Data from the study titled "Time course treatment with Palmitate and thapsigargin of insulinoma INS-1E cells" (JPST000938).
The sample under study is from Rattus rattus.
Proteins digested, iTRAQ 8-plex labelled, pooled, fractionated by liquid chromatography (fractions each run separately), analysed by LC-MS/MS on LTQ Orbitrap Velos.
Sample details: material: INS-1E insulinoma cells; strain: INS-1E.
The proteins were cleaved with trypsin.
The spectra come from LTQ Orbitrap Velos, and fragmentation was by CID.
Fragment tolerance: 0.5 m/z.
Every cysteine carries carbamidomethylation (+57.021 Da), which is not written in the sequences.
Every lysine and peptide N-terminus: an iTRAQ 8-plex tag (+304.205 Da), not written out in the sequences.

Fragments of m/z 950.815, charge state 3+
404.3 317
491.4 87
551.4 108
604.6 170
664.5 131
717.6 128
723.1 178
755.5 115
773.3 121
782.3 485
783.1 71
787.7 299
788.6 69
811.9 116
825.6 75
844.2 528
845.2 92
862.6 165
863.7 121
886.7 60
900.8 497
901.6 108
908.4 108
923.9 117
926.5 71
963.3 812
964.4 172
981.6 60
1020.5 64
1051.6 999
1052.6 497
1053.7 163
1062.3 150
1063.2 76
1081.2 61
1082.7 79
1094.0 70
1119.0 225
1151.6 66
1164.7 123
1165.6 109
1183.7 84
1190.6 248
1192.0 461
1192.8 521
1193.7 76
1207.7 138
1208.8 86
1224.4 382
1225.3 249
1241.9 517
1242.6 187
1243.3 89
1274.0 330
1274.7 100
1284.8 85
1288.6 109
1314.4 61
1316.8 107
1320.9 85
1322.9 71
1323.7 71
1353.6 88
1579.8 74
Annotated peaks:
404.3: b1
491.4: y8(2+)
551.4: b2
604.6: y10(2+)
664.5: b3
717.6: y12(2+)
782.3: y13(2+)
926.5: b5
963.3: y16(2+)
981.6: y8
1020.5: y17(2+)
1094.0: y18(2+)
1190.6: y10-17
1207.7: y10
1208.8: y10 13C
1224.4: y20(2+)
1288.6: b8
1320.9: y11
Peptide call: VFIM[Oxidation]DSCDELIPEYLNFIRGV, probability 99%
Mods: oxidation on M4
Chemical formula: C122[13C]7H200N29[15N]O38S2
Calculated mass: 2849.4286 Da
Intensity explained: 29%
Bonds covered: 10 of 20
Termini: one end was not made by the enzyme
Residues the ladder does not order: S6-D8, P12-E13, Y14-V21